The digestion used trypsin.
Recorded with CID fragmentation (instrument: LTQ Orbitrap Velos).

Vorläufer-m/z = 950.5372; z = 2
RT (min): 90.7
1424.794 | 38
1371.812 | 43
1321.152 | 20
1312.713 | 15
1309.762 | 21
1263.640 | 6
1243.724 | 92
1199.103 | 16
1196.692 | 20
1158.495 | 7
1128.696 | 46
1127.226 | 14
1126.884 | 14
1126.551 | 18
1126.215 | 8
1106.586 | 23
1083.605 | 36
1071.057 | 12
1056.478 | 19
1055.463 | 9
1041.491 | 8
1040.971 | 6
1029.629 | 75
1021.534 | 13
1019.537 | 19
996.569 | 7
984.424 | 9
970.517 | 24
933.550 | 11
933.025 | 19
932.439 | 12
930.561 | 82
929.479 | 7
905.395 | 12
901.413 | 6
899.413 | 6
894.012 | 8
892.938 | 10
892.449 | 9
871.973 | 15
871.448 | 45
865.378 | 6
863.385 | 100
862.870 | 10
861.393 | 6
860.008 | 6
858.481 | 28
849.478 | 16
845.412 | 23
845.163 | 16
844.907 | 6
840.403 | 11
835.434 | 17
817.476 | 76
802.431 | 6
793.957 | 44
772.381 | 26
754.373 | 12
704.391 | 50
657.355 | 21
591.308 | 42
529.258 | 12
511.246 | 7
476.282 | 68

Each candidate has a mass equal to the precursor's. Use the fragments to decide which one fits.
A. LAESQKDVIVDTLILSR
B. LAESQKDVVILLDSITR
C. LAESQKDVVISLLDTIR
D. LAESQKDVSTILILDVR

B = LAESQKDVVILLDSITR.

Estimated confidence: 99%
Peaks accounted for:
476.282 y4
511.246 b5-H2O
529.258 b5
591.308 y5
657.355 b6
704.391 y6
754.373 b7-H2O
772.381 b7
793.957 y14(2+)
817.476 y7
849.478 y15-H2O(2+)
858.481 y15(2+)
871.448 b8
930.561 y8
970.517 b9
1029.629 y9
1083.605 b10
1128.696 y10
1196.692 b11
1243.724 y11
1309.762 b12
1371.812 y12
1424.794 b13